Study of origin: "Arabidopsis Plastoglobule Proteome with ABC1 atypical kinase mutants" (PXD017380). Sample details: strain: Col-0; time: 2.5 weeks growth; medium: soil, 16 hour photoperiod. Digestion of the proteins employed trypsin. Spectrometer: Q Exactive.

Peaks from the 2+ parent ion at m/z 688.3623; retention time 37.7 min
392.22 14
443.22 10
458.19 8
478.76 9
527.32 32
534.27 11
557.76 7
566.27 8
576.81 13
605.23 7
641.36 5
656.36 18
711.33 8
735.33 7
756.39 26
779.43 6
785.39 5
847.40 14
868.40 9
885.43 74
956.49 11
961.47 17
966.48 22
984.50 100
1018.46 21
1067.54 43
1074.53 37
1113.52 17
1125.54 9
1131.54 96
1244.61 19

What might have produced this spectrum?
KDLGINDEVM(ox)LL
Confidence in the match: 99%

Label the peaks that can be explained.
y3	392.22
b8++	443.22
b5	527.32
b10-NH3++	557.76
b10++	566.27
b6	641.36
precursor-CH4SO++	656.36
b7	756.39
b8-NH3	868.40
b8	885.43
b9-H2O	966.48
b9	984.50
b10-CH4SO	1067.54
b10-H2O	1113.52
b10	1131.54
b11	1244.61

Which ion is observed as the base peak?
Ion: b9. m/z: 984.50. Corresponds to the first 9 residues (KDLGINDEV), charge 1+.